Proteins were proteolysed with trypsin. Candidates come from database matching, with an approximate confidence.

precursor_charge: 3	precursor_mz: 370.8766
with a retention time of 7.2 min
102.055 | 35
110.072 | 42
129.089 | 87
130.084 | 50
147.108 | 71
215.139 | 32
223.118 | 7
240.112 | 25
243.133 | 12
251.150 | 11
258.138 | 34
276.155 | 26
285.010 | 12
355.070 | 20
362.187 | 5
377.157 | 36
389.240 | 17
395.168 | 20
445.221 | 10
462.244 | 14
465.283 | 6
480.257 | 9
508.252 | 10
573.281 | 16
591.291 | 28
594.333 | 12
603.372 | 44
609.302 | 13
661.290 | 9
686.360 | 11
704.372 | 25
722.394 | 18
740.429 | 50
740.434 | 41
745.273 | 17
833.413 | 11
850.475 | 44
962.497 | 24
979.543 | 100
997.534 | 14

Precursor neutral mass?
Computed: 1109.608 Da. Method: (m/z − 1.00728) × 3.

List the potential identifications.
* IEQHLTLEK (confidence 0.98)

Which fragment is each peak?
y6+ 740.429
y5+ 603.372
y7-H2O+ 850.475
imm H 110.072
internal-EQH-H2O 377.157
imm E 102.055
a2+ 215.139
y2+ 276.155
b6-H2O+ 704.372
internal-EQH 395.168
y3+ 389.240
y8+ 997.534
b2+ 243.133
b4+ 508.252
a4+ 480.257
internal-HLTL 465.283

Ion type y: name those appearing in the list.
y2, y3, y5, y6 and y8.